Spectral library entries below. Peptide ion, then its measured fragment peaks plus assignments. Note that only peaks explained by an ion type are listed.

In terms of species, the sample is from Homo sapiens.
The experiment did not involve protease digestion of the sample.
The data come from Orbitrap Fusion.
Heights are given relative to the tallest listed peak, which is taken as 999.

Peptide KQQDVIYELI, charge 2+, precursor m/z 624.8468
132.10	95	y1+
136.08	109	Y immonium
245.19	116	y2+
406.20	28	internal IYE
537.29	77	y4+
599.31	115	b5+
712.40	319	b6+
875.46	174	b7+
1004.50	999	b8+
Probability correct: 99%

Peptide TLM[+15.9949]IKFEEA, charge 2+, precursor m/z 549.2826
84.04	64	E-H2O immonium
84.08	291	K-NH3 immonium
86.10	811	L/I immonium
90.06	75	y1+
102.06	73	E immonium
120.08	179	F immonium
187.15	732	a2+
201.09	141	y2-H2O+
215.14	344	b2+
219.10	73	y2+
362.18	90	b3+
442.22	100	y7++
534.26	105	internal KFEE
540.28	101	precursor-H2O++
623.31	154	y5+
736.39	195	y6+
819.43	103	y7-CH4SO+
879.47	221	b7+
883.43	999	y7+
1008.51	448	b8+
Probability correct: 99%

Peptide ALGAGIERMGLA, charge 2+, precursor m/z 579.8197
86.10	124	L/I immonium
157.13	96	a2+
185.13	44	b2+
214.16	21	a3+
224.14	17	b3-H2O+
242.15	69	b3+
260.16	11	y3+
285.19	13	a4+
313.19	17	b4+
483.29	15	b6+
547.30	32	y5+
676.35	101	y6+
768.44	10	b8+
789.43	43	y7+
846.45	210	y8+
899.49	22	b9+
956.50	64	b10+
974.51	354	y10+
1041.59	24	a11+
1069.58	81	b11+
1158.64	999	precursor+
Probability correct: 99%